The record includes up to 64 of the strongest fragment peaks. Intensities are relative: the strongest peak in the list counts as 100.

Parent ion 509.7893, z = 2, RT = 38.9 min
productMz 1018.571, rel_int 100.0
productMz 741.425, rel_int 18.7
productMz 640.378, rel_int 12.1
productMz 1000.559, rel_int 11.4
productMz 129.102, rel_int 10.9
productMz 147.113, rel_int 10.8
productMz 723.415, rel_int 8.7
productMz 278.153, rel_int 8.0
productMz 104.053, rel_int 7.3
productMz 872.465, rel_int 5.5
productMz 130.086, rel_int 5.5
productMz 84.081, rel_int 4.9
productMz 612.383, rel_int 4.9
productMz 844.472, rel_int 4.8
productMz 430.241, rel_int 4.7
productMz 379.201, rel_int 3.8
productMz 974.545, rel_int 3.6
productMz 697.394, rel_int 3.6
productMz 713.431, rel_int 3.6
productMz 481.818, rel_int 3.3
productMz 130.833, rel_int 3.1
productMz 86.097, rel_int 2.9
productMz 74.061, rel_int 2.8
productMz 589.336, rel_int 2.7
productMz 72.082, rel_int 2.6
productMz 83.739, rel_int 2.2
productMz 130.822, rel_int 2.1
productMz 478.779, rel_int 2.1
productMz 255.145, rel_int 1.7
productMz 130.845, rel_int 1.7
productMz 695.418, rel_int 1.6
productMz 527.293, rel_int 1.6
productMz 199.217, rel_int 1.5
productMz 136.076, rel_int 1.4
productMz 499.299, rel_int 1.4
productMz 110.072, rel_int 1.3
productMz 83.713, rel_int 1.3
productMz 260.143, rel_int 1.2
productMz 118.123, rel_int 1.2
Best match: TATRPITKM (95%)
Modifications: none
Chemical formula: C43H79N13O13S
Monoisotopic mass: 1017.5641 Da
Precursor mass error: -0.1 ppm
Intensity explained: 70%
Protein: BRCA2-interacting transcriptional repressor EMSY (EMSY, Q7Z589)
Residues: 625-633
Precursor neutral mass: 1017.564 Da
Order not fixed by the main ion series: T1-R4, K8-M9
Marked peaks:
y2 278.153
y3 379.201
y5 589.336
b4 430.241
b5 527.293
b6 640.378
b7 741.425
y2-H2O 260.143
b5-H2O(2+) 255.145
b7-H2O 723.415
a1 74.061
a5 499.299
a6 612.383
a7 713.431
precursor 1018.571
imm(K-NH3) 84.081
imm(L/I) 86.097
imm(M) 104.053

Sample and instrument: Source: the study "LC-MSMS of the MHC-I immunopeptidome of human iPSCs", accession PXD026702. Sample: Homo sapiens. The study profiles MHC class I-presented peptides of human induced pluripotent stem cells to find pluripotency-associated peptides that could serve as shared tumor-specific antigens. Three iPSC lines were analysed either untreated or after interferon gamma treatment to raise MHC-I levels, each in two technical injections. Conditions of this sample: strain: hiPSC22; material: cells; treatment: untreated; extract: MHC class I immunoprecipitation (W6/32). These are peptides measured without any protease digest. Acquisition instrument: Q Exactive HF.